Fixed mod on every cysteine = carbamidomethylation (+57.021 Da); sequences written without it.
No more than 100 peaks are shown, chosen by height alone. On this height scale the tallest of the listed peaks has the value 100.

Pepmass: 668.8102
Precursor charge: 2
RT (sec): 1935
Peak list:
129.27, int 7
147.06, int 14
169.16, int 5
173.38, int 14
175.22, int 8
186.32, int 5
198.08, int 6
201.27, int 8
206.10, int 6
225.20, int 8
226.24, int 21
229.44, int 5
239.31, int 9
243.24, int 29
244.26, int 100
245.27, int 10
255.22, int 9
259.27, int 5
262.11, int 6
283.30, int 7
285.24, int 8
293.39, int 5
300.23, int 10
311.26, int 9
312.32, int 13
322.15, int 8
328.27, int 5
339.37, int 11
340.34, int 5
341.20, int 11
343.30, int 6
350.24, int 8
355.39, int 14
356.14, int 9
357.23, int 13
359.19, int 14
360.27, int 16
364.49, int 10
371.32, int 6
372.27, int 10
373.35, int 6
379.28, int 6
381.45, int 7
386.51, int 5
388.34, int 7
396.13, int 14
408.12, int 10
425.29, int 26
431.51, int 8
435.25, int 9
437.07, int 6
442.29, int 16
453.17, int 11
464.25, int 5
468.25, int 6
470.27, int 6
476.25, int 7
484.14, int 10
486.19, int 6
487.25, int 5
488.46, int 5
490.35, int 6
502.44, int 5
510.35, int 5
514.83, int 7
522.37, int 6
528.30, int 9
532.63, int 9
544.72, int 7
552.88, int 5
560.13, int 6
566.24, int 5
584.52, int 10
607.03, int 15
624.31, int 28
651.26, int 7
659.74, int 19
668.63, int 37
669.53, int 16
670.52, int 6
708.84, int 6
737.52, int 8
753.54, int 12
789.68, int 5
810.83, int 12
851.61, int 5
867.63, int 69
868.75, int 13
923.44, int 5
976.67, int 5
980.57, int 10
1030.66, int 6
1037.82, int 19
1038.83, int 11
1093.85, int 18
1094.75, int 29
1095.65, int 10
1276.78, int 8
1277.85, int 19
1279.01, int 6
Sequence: GGQGGLGGGSSYDPK
Certainty: secure
Could also be: nothing close
Chemical formula: C55H85N17O22; Error: +0.3 ppm; Bond coverage: 9 of 14; Protein match: Cell division protein FtsZ (ftsZ, Q9RWN5); Taxon: Deinococcus radiodurans; Observed mass: 1335.606 Da; Residues the ladder does not order: G1-Q3, G9-S11
Peak identities: y2 (244.26) | y9 (867.63) | y12 (1094.75) | b3 (243.24) | b3-17 or y2-18 (226.24) | y11 (1037.82) | a6 (442.29) | y1 (147.06) | y3 (359.19) | y9+i (868.75) | b5 (357.23) | y7 (753.54) | b5-18 (339.37) | y11+i (1038.83) | y10 (980.57) | b8 (584.52) | y12+i (1095.65) | b4 (300.23) | b3-18 (225.20) | y1-18 (129.27) | b4-17 (283.30) | y4 (522.37) | b6 (470.27)

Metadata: The digesting enzyme was trypsin. MS2 fragmentation method: HCD. Fragments were measured at unit resolution, so match them within 0.5 m/z.